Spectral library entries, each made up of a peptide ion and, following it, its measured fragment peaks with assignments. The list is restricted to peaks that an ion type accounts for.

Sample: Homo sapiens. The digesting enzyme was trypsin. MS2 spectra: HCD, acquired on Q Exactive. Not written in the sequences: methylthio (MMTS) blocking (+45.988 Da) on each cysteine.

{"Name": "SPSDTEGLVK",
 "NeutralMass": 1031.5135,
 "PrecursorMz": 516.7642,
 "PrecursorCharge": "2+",
 "msms": {"72.081": [324, "Imm-V"],"74.061": [64, "Imm-T"],"84.045": [140, "Imm-E-H2O"],"84.081": [359, "Imm-K-NH3"],"86.097": [390, "Imm-L/I"],"102.055": [141, "Imm-E"],"129.102": [499, "y1-H2O"],"130.086": [333, "y1-NH3"],"147.113": [689, "y1"],"157.097": [999, "a2"],"159.077": [190, "EG-CO internal"],"185.092": [555, "b2"],"187.072": [41, "EG internal"],"246.182": [194, "y2"],"254.115": [50, "b3-H2O"],"272.124": [42, "b3"],"300.117": [43, "PSD internal"],"387.149": [50, "b4"],"401.169": [58, "PSDT internal"],"416.286": [174, "y4"],"473.247": [479, "y9²⁺"],"545.331": [60, "y5"],"646.380": [304, "y6"],"761.403": [279, "y7"],"830.418": [80, "y8-H2O"],"848.436": [842, "y8"]}}
Reliability: secure